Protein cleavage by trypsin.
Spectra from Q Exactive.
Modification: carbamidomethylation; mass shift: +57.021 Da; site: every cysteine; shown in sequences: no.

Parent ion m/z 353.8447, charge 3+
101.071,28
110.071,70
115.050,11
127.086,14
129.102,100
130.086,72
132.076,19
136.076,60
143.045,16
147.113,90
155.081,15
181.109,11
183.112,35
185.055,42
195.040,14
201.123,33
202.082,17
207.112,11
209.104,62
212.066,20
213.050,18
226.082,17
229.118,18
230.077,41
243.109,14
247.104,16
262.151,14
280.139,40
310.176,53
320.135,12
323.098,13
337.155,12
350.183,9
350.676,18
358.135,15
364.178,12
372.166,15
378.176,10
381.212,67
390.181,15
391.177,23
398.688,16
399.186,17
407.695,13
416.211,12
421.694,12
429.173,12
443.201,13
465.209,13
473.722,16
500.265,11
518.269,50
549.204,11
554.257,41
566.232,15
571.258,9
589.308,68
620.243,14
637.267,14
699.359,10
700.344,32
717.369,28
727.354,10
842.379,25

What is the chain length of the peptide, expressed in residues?
The peptide is 9 residues long.

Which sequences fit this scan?
LDNQAHAYK 99%

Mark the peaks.
101.071 = Imm-Q; 110.071 = Imm-H; 129.102 = y1-H2O; 130.086 = y1-NH3; 136.076 = Imm-Y; 147.113 = y1; 181.109 = internal-AH-CO; 201.123 = a2; 202.082 = internal-DN-CO; 209.104 = internal-AH; 229.118 = b2; 230.077 = internal-DN; 243.109 = internal-NQ; 280.139 = internal-AHA; 310.176 = y2; 350.676 = y6-NH3++; 358.135 = internal-DNQ; 372.166 = internal-HAY; 381.212 = y3; 407.695 = y7-NH3++; 416.211 = y7++; 429.173 = internal-DNQA; 443.201 = internal-AHAY; 465.209 = y8-NH3++; 473.722 = y8++; 518.269 = y4; 589.308 = y5; 700.344 = y6-NH3; 717.369 = y6

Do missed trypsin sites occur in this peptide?
No missed cleavages.

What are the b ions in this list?
b2.